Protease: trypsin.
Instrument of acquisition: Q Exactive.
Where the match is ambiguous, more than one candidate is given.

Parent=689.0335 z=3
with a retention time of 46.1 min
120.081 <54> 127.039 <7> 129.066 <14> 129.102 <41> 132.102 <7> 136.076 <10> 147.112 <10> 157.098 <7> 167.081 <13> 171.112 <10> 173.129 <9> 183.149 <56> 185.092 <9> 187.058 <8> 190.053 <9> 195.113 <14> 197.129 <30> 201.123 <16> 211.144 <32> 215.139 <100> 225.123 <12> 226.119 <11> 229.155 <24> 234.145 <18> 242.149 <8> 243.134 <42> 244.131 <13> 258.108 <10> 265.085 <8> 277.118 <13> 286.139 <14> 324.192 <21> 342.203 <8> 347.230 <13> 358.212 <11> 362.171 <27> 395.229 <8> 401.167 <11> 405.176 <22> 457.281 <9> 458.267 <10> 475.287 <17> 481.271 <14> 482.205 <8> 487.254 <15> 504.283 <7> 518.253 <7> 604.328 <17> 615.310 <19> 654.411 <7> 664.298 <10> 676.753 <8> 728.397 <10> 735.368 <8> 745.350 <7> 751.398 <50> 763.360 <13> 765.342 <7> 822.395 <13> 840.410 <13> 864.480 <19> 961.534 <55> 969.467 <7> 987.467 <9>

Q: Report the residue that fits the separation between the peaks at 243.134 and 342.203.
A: gap=99.069; residue=valine (V); residue mass=99.068

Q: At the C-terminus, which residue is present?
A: Lysine, symbol K.

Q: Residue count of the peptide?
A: 18 residues in total.

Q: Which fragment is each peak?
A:
147.112	y1 +K
234.145	y2 +S
347.230	y3 +L
475.287	y4 +Q
604.328	y5 +E
751.398	y6 +F
864.480	y7 +L
961.534	y8 +P
481.271	y8^2+
243.134	b2 +EI
342.203	b3 +V
129.102	y1-H2O
457.281	y4-H2O
225.123	b2-H2O
324.192	b3-H2O
395.229	b4-H2O
840.410	b8-H2O
215.139	a2
171.112	VA internal
173.129	LS-CO internal
183.149	PL-CO internal
197.129	VP internal
201.123	LS internal
211.144	PL internal
242.149	QL internal
244.131	DK internal
258.108	EQ internal
277.118	FE internal
286.139	VAD internal
358.212	PLF internal
401.167	VADD internal
405.176	FEQ internal
487.254	PLFE internal
615.310	PLFEQ internal
728.397	PLFEQL internal
120.081	immonium F

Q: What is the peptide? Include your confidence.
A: EIVADDKSFVPLFEQLSK
Assignment confidence: 0.99

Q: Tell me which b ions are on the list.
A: b2 and b3.

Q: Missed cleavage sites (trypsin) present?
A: Missed cleavage count: 1; located after K7.

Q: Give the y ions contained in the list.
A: y1, y2, y3, y4, y5, y6, y7 and y8.

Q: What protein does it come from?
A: Clustered mitochondria protein homolog (CLU1, A0A177D1U3, Alternaria alternata), residues 504 to 521.